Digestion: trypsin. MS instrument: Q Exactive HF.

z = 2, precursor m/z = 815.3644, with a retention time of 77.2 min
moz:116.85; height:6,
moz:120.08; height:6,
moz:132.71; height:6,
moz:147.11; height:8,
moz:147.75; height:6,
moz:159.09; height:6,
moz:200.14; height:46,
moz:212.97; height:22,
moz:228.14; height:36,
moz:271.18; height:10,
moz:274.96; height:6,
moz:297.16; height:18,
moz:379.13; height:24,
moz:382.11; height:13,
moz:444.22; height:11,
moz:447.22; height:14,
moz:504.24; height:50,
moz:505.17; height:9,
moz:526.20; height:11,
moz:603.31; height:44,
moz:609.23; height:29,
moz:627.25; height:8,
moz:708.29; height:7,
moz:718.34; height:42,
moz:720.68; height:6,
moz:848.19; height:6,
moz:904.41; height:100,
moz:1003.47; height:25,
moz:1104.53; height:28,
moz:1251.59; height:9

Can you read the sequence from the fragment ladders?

Precursor (2+) at m/z 815.3644: neutral mass 1628.714 Da.

The y-ion series, read from the C-terminus, with a start of 19.018 (water plus a proton):
y1 147.11: +128.09 = K
y? 447.22: +300.11 = maybe H + Y, or N + W; order not shown
y? 504.24: +57.02 = G
y? 603.31: +99.07 = V
y? 718.34: +115.03 = D
y? 904.41: +186.07 = W
y? 1003.47: +99.06 = V
y? 1104.53: +101.06 = T
y? 1251.59: +147.06 = F
Last y ion to whole peptide (MH+): 378.13 = an unassigned stretch

b ions, from the N-terminus, starting at a proton (1.007):
b2 228.14: +227.13 = maybe A + R, or L/I + N, or Q + V; order not shown
b3 379.13: +150.99 = C(+47.98)
b4 526.20: +147.07 = F
b5 627.25: +101.05 = T

Together the steps give [gap 227.13]C(+47.98)FTVWDVG[gap 300.11]K, with each open stretch written as its mass.

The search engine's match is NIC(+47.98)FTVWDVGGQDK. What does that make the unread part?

227.13: NI, 227.127 by calculation
300.11: GQD, 300.107 by calculation
The whole peptide comes to 1628.714 Da, against 1628.714 measured.

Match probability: 0.90
What each peak is: {"y1": 147.11, "y4": 447.22, "y5": 504.24, "y6": 603.31, "y7": 718.34, "y8": 904.41, "y9": 1003.47, "y10": 1104.53, "y11": 1251.59, "b2": 228.14, "b3": 379.13, "b4": 526.20, "b5": 627.25, "b5-H2O": 609.23, "b6-H2O": 708.29, "a2": 200.14, "imm(F)": 120.08, "imm(W)": 159.09}